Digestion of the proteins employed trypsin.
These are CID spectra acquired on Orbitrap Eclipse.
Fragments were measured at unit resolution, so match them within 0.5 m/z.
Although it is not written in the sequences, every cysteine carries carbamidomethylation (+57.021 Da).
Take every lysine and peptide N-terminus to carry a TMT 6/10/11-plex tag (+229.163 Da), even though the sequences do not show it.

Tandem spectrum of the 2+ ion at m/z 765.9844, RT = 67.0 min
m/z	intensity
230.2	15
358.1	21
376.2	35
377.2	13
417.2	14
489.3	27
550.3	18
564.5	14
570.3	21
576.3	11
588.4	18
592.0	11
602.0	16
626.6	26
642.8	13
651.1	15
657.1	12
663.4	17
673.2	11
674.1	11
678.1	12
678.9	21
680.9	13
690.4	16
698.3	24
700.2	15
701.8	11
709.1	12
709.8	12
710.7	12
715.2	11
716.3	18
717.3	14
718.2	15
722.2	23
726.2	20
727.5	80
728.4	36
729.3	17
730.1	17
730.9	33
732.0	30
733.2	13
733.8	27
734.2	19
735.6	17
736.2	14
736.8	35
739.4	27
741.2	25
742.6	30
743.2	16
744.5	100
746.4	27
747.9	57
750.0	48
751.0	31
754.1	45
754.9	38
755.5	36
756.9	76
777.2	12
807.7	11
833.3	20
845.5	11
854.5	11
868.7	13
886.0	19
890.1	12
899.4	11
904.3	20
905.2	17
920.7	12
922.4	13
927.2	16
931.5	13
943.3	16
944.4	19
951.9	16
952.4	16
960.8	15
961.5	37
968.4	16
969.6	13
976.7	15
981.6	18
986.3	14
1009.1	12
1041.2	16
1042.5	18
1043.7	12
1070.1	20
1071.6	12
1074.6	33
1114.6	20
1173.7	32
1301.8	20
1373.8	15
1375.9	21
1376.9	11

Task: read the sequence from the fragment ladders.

The precursor sits at m/z 765.9844 with charge 2+, so the neutral mass is 1529.954 Da.

y fragments, read from the C-terminus, starting with one water and one proton (19.018):
y1 376.2: +357.2 = K(+229.16)
y3 550.3: +174.1 = a mass that would fit S + S
y4 663.4: +113.1 = L/I
y? 961.5: +298.1 = residues not identified by this step
y? 1074.6: +113.1 = L/I
y? 1173.7: +99.1 = V
Taking the last y ion from MH+ leaves 357.3 = Q with the terminal +229.16

b series, N-terminal residue first, counted from a proton (1.007):
b1 358.1: +357.1 = Q with the terminal +229.16
b3 570.3: +212.2 = a gap that could be D + P, or L/I + V
b4 698.3: +128.0 = Q
b5 755.5: +57.2 = G
b7 981.6: +226.1 = a gap that could be E + P, or L/I + L/I
Remainder from the last b ion to MH+ minus water: 531.4 = residues not identified by this step

Joining the ladders at b 755.5 and y 663.4: 113.1 = L/I

Combined: QVLQGLL[174.1 Da]K. These steps give only the mass of each gap. Leu and Ile weigh the same, so both are written L.

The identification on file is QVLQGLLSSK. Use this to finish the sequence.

SS weighs 174.064, for the gap of 174.1.
Whole peptide: calculated 1529.955 Da, measured 1529.954.

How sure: 99%
Ion assignments: 756.9 precursor-H2O++, 961.5 y7+, 755.5 b5+, 376.2 y1+, 1074.6 y8+, 1173.7 y9+, 698.3 b4+, 358.1 b1+, 570.3 b3+, 981.6 b7+, 550.3 y3+, 663.4 y4+, 377.2 y1+ iso1